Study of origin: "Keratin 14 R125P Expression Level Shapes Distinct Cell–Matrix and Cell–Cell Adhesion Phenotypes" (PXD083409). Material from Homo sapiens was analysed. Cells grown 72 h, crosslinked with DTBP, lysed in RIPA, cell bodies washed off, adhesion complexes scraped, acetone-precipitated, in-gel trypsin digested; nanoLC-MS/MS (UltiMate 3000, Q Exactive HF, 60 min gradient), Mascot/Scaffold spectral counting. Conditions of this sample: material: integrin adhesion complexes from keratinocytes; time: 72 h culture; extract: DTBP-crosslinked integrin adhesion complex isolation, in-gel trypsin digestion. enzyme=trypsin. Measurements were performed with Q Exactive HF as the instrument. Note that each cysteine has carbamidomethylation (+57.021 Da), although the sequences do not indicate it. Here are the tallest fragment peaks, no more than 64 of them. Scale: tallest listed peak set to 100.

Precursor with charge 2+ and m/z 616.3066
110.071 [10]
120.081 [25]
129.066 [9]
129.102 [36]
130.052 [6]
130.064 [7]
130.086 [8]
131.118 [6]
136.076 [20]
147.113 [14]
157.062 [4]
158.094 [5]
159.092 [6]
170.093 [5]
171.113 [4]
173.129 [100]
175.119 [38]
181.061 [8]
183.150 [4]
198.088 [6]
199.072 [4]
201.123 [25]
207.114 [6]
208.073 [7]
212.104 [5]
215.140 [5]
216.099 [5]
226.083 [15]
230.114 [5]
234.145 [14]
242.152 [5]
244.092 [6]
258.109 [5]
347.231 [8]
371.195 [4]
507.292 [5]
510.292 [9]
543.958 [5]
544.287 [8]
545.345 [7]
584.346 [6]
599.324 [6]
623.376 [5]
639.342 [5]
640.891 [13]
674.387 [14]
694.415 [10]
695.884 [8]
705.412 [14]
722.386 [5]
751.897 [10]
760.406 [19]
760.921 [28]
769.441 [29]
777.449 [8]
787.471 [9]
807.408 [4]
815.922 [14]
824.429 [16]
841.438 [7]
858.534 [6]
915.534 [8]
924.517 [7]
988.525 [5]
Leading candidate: (ac)-NSFM(ox)ALYLSK (90%)
Modified residues: acetylation on the N-terminus and oxidation on M4 | Elemental formula: C56H86N12O17S | Monoisotopic mass: 1230.5955 Da | Matched intensity: 31% | Cleavages seen: 9 of 9 | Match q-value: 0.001 | Protein's organism: Homo sapiens | Neutral mass: 1230.599 Da | Stretches of unproven order: none
Peaks accounted for: 120.081 -> immonium F | 129.066 -> a_1 | 129.102 -> y_1-H2O | 130.086 -> y_1-NH3 | 136.076 -> immonium Y | 147.113 -> y_1 | 157.062 -> b_1 | 216.099 -> a_2 | 226.083 -> b_2-H2O | 234.145 -> y_2 | 244.092 -> b_2 | 347.231 -> y_3 | 510.292 -> y_4 | 623.376 -> y_5 | 694.415 -> y_6 | 777.449 -> y_7-CH4SO | 824.429 -> y_7-NH3 | 841.438 -> y_7 | 924.517 -> y_8-CH4SO | 988.525 -> y_8